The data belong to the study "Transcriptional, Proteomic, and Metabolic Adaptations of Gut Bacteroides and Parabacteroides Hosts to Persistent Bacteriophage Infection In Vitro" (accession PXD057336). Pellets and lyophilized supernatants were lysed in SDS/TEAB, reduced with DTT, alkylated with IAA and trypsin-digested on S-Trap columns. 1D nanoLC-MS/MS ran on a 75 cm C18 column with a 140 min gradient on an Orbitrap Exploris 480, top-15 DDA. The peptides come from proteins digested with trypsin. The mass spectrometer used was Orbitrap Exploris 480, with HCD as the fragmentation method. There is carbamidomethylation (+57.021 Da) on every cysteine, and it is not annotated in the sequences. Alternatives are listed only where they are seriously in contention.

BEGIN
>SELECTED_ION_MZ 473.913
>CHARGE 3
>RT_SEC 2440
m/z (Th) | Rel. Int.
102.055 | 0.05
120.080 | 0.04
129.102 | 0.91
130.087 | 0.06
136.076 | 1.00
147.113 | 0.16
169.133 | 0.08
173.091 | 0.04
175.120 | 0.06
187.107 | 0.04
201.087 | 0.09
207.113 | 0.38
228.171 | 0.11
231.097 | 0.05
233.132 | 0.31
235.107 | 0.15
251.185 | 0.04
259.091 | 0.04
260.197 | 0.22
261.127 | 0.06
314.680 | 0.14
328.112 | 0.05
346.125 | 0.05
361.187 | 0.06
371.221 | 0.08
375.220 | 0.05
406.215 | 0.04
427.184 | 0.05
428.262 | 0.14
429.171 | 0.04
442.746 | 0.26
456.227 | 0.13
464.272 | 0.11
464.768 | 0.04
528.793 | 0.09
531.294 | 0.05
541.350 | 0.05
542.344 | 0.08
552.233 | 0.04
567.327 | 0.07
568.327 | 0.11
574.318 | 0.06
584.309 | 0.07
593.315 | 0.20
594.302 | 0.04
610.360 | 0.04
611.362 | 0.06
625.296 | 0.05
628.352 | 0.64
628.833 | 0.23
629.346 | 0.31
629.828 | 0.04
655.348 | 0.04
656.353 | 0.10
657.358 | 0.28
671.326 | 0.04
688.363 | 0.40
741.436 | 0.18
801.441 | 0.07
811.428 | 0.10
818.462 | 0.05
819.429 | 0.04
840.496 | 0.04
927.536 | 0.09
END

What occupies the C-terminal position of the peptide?
Arginine, written R.

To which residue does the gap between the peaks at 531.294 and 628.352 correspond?
A gap of 97.058 fits proline (P), residue mass 97.053.

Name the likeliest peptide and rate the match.
YAEESVLPNKNR, 0.99

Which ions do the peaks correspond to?
Imm-E (102.055); Imm-Y (136.076); AE-CO internal (173.091); y1 (175.120); SV internal (187.107); AE internal (201.087); a2 (207.113); EE-CO internal (231.097); b2 (235.107); EE internal (259.091); y5^2+ (314.680); EES-H2O internal (328.112); EES internal (346.125); y6^2+ (371.221); y8^2+ (464.272); y9^2+ (528.793); y4 (531.294); y10-H2O^2+ (584.309); y10^2+ (593.315); y5 (628.352); y11^2+ (628.833); y6 (741.436); y8 (927.536)
Further peaks fit a co-eluting peptide: M[Oxidation]INAQDIK, 2+, precursor 474.74. Ions: y1 (147.113); y2 (260.197); b2 (261.127); y3 (375.220); y5 (574.318); y6 (688.363); y7 (801.441)